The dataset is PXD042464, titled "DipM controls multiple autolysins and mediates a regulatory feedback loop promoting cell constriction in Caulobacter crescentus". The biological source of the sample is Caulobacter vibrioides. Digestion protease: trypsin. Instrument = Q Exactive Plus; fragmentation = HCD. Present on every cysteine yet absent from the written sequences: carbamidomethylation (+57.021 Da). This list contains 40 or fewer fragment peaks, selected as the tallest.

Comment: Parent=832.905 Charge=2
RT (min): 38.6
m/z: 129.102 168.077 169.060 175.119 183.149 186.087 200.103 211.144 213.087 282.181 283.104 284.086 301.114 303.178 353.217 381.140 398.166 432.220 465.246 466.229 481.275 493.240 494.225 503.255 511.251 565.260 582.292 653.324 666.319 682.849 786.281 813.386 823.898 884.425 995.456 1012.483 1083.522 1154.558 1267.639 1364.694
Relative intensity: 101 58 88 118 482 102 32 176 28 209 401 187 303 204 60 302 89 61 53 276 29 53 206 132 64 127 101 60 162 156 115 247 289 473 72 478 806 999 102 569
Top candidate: QGDPIAAQAFYAEGAR
How sure: 99%
Modified residues: none; Calculated mass: 1663.7954 Da; Explained intensity: 94%; Bond coverage: 13 of 15; Organism: Caulobacter vibrioides; Termini: one end was not made by the enzyme
What each peak is: 168.077 is b2-H2O, 169.060 is b2-NH3, 175.119 is y1, 183.149 is internal-PI-CO, 186.087 is b2, 200.103 is internal-AQ, 211.144 is internal-PI, 213.087 is internal-DP, 282.181 is internal-PIA, 283.104 is b3-H2O, 284.086 is b3-NH3, 301.114 is b3, 303.178 is y3, 353.217 is internal-PIAA, 381.140 is b4-NH3, 398.166 is b4, 432.220 is y4, 481.275 is internal-PIAAQ, 493.240 is b5-H2O, 494.225 is b5-NH3, 503.255 is y5, 511.251 is b5, 565.260 is b6-NH3, 582.292 is b6, 653.324 is b7, 666.319 is y6, 682.849 is y13^2, 813.386 is y7, 823.898 is prec-H2O^2, 884.425 is y8, 995.456 is y9-NH3, 1012.483 is y9, 1083.522 is y10, 1154.558 is y11, 1267.639 is y12, 1364.694 is y13